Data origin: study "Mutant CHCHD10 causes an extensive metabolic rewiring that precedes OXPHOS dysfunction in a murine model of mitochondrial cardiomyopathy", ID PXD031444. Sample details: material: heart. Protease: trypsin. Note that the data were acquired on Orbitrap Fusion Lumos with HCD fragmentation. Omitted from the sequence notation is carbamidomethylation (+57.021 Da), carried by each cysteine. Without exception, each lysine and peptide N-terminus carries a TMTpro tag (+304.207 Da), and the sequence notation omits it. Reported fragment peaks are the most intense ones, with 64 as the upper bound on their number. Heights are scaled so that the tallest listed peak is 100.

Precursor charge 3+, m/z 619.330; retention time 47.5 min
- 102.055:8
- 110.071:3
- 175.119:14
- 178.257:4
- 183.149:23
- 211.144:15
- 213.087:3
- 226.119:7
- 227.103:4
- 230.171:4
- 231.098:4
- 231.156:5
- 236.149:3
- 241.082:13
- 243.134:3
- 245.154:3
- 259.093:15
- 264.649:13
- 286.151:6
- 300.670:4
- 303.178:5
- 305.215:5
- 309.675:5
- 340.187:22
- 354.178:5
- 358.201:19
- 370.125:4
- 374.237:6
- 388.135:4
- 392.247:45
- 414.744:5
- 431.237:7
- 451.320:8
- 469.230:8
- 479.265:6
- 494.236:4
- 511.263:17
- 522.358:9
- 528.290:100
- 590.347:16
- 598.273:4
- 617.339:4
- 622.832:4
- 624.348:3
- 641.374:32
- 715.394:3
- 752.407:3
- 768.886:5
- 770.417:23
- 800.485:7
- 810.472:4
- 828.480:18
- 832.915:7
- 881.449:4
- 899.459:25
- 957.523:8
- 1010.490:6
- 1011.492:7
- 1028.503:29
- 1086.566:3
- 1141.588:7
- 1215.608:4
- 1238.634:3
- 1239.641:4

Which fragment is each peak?
- 175.119: y1+
- 303.178: y2+
- 431.237: y3+
- 528.290: y4+
- 264.649: y4++
- 641.374: y5+
- 770.417: y6+
- 899.459: y7+
- 1028.503: y8+
- 1141.588: y9+
- 1238.634: y10+
- 392.247: b1+
- 715.394: b4+
- 828.480: b5+
- 957.523: b6+
- 1086.566: b7+
- 1215.608: b8+
- 286.151: y2-NH3+
- 511.263: y4-NH3+
- 624.348: y5-NH3+
- 752.407: y6-H2O+
- 881.449: y7-H2O+
- 1010.490: y8-H2O+
- 810.472: b5-H2O+
- 590.347: a3+
- 800.485: a5+
- 183.149: int. PL-CO
- 211.144: int. PL
- 226.119: int. PQ
- 227.103: int. PE
- 231.098: int. EE-CO
- 241.082: int. EE-H2O
- 243.134: int. LE
- 259.093: int. EE
- 340.187: int. EPL
- 354.178: int. PQQ
- 370.125: int. EEE-H2O
- 388.135: int. EEE
- 469.230: int. EPLE
- 598.273: int. PLEEE
- 102.055: E immonium
- 305.215: whole tag
- 1011.492: y8-H2O+ isotope
- 1239.641: y10+ isotope

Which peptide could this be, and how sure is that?
SPEPLEEELPQQR
P(correct): 99%

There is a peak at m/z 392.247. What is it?
Assignment for m/z 392.247: b1+, i.e. the first residue (S), charge 1+.

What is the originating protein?
Large ribosomal subunit protein uL23m (Mrpl23, O35972), residues 118 to 130.

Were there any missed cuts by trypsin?
No.

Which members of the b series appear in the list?
b1, b4, b5, b6, b7 and b8.